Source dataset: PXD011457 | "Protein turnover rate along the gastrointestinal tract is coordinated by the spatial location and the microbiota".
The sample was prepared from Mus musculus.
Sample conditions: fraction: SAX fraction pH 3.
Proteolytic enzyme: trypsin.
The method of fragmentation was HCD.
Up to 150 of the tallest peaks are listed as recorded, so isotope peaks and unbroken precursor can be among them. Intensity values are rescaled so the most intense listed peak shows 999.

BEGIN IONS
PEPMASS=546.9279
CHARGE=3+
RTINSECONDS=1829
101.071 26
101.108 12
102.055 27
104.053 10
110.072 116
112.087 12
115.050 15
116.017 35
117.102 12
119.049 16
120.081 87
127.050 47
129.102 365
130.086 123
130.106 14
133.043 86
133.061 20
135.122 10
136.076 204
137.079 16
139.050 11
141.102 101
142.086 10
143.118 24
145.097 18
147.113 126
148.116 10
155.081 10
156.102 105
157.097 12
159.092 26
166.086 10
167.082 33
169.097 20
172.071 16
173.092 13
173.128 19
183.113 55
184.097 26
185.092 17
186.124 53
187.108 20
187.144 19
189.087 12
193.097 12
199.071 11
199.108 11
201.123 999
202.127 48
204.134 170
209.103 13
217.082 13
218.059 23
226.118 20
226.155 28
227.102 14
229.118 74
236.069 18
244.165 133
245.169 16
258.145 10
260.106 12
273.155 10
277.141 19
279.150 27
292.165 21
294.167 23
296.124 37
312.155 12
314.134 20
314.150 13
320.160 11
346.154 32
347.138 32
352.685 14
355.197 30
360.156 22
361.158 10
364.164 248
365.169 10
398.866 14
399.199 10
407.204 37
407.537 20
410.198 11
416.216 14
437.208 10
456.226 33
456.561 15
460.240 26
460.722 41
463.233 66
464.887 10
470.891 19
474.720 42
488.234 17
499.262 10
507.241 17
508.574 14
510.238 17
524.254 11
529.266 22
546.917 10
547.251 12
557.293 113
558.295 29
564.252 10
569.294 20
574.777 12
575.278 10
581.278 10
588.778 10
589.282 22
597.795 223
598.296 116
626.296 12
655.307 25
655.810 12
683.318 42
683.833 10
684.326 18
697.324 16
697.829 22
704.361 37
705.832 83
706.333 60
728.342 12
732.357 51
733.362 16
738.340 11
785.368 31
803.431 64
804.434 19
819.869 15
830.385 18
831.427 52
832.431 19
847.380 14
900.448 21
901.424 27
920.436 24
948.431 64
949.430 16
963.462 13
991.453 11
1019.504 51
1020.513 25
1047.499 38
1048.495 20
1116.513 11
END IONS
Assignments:
- y1+, 147.113
- y2+, 204.134
- y3+, 364.164
- y4+, 463.233
- y5+, 626.296
- y6+, 683.318
- y7+, 830.385
- y8+, 901.424
- y9++, 529.266
- y10++, 597.795
- y11++, 655.307
- y11+++, 437.208
- y12++, 705.832
- y12+++, 470.891
- b2+, 229.118
- b9++, 507.241
- b10++, 588.778
- y1-H2O+, 129.102
- y1-NH3+, 130.086
- y2-H2O+, 186.124
- y2-NH3+, 187.108
- y3-H2O+, 346.154
- y3-NH3+, 347.138
- y10-NH3++, 589.282
- y12-NH3++, 697.324
- b3-H2O+, 312.155
- a2+, 201.123
- internal TD-CO, 189.087
- internal TD-H2O, 199.071
- internal TD, 217.082
- internal C(cam)G, 218.059
- internal VC(cam), 260.106
- internal HR, 294.167
- internal GYV, 320.160
- internal TDHR, 510.238
- immonium K, 101.108
- immonium H, 110.072
- immonium R-NH3, 112.087
- immonium F, 120.081
- immonium C(cam), 133.043
- immonium Y, 136.076
- y1-H2O+ 13C, 130.106
- immonium Y 13C, 137.079
- y1+ 13C, 148.116
- a2+ 13C, 202.127
- y3+ 13C, 365.169
- y10++ 13C, 598.296
- y11++ 13C, 655.810
- y6+ 13C, 684.326
- y12-NH3++ 13C, 697.829
- y12++ 13C, 706.333
Ranking:
- DITDHRAFGYVC(cam)GK (0.99)
Theoretical neutral mass: 1637.7620 Da; Mass error: -0.1 ppm; Bonds covered: 12 of 13; From protein: Disabled homolog 1 (Dab1, P97318); Protein's organism: Mus musculus; Residues whose order the peaks leave open: D1-I2